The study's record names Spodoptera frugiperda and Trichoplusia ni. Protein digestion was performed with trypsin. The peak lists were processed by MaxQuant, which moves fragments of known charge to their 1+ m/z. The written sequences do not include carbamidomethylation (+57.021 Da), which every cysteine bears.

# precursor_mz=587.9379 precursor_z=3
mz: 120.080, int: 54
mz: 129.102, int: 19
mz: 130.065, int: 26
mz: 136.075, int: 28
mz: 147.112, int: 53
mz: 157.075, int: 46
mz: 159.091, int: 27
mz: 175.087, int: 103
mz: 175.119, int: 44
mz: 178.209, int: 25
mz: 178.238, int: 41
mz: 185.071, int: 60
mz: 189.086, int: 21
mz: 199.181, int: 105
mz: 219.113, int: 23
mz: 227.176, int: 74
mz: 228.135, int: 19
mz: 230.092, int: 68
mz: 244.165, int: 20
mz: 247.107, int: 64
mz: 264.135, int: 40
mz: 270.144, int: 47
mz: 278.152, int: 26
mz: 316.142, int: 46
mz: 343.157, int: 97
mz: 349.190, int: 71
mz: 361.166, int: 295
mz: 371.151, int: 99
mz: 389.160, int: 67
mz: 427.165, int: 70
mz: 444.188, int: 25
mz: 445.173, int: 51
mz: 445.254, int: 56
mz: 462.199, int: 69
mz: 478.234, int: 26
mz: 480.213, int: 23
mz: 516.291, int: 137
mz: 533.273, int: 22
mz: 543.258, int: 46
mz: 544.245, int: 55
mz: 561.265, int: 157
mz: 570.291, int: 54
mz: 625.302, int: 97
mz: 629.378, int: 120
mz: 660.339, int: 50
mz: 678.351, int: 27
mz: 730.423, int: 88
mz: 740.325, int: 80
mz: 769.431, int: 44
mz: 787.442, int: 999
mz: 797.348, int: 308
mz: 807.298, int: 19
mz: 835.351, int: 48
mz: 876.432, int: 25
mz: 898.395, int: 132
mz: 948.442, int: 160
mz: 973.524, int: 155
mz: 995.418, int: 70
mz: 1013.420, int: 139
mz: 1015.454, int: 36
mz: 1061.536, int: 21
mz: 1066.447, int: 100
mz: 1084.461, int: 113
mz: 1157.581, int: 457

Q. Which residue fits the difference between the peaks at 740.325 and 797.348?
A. Taking the difference yields 57.023, in agreement with glycine (G), residue mass 57.021.

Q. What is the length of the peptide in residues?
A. It has 16 residues.

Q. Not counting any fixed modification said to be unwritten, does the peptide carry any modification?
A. No, there is none to report.

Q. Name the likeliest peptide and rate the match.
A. QYSTVVADTGDFEAMK, probability 0.99

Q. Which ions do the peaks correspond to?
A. 147.112 y(1), 278.152 y(2), 349.190 y(3), 478.234 y(4), 625.302 y(5), 740.325 y(6), 797.348 y(7), 898.395 y(8), 1013.420 y(9), 1084.461 y(10), 480.213 b(4), 678.351 b(6), 129.102 y(1)-H2O, 995.418 y(9)-H2O, 1066.447 y(10)-H2O, 462.199 b(4)-H2O, 561.265 b(5)-H2O, 660.339 b(6)-H2O, 264.135 a(2), 120.080 imm. F, 136.075 imm. Y

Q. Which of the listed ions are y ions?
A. y1, y2, y3, y4, y5, y6, y7, y8, y9 and y10.

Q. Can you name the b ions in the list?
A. b4 and b6.